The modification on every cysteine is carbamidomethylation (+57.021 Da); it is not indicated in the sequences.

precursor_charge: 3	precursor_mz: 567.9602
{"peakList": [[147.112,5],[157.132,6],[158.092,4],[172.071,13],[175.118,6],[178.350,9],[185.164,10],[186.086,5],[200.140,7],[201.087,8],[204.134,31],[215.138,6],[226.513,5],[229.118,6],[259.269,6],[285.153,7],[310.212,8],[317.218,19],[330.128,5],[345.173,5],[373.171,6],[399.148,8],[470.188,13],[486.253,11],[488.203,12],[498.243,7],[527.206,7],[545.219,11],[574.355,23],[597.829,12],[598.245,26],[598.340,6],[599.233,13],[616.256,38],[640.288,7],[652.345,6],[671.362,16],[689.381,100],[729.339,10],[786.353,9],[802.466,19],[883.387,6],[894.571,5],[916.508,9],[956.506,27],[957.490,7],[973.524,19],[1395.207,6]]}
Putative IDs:
* QSAEEAIGNLN[Deamidated]GTVIGK (99%)
Theoretical neutral mass: 1700.8581 Da
Intensity explained: 69%
Bonds covered: 10 of 16
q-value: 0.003
Neutral mass: 1700.859 Da
Assignments:
  147.112 y1
  172.071 int GN
  201.087 int AE
  204.134 y2
  229.118 int LN[Deamidated]
  285.153 int IGN
  317.218 y3
  330.128 int AEE
  373.171 int N[Deamidated]GTV
  399.148 b4-NH3
  527.206 b5-H2O
  545.219 b5
  574.355 y6
  598.245 b6-H2O
  599.233 b6-NH3
  616.256 b6
  689.381 y7
  729.339 b7
  786.353 b8
  802.466 y8
  916.508 y9
  956.506 y10-NH3
  973.524 y10

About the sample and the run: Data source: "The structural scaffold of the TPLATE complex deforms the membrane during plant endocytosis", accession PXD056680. The sample under study is from Arabidopsis thaliana. Digestion enzyme: trypsin.